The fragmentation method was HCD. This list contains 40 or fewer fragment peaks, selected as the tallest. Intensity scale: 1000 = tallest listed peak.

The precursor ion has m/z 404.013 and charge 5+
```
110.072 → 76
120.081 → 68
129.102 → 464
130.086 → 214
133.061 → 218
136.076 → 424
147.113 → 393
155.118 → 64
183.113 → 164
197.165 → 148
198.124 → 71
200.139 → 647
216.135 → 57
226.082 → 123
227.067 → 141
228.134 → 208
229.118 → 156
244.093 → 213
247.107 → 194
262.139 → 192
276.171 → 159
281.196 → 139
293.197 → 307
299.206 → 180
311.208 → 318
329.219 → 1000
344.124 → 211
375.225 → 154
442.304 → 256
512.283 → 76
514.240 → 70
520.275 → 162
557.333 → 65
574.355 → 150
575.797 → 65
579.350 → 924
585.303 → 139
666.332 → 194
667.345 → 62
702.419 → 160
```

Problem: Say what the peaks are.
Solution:
147.113 y1+
262.139 y2+
375.225 y3+
512.283 y4+
520.275 y8++
666.332 y10++
216.135 b2+
329.219 b3+
442.304 b4+
557.333 b5+
129.102 y1-H2O+
130.086 y1-NH3+
575.797 y9-H2O++
198.124 b2-H2O+
311.208 b3-H2O+
229.118 int. ID
244.093 int. DQ
110.072 imm. H
136.076 imm. Y

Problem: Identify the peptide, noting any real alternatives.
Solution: KSIIDQYELREEHLDK
Estimated probability: 0.99